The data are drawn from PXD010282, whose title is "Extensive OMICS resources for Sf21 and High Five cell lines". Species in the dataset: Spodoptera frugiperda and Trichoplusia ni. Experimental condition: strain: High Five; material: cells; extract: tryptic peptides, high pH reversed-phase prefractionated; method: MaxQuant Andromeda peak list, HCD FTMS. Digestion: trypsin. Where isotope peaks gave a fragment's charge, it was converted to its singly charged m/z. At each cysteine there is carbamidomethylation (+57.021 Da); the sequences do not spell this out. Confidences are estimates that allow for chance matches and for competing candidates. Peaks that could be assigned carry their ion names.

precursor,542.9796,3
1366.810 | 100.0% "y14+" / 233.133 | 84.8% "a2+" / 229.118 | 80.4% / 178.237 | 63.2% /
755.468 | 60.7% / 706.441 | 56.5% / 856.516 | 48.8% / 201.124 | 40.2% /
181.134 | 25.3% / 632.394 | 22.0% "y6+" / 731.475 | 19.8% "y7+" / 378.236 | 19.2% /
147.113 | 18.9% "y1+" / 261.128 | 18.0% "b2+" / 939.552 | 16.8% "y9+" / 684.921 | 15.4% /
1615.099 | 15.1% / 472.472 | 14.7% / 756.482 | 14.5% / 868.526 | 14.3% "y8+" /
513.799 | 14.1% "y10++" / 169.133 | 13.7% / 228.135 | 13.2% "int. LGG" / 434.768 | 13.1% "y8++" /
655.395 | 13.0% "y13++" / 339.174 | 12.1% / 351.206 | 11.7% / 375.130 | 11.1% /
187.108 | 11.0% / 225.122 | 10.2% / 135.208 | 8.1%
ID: M[+15.9949]LGGLLSAHVLASTLK (0.99)
Chemical formula: C72H127N19O21S; Theoretical neutral mass: 1625.9175 Da; Mass error: -0.3 ppm; Species: Trichoplusia ni; Residues the ladder does not order: M1-L2, G4-L6, L11-L15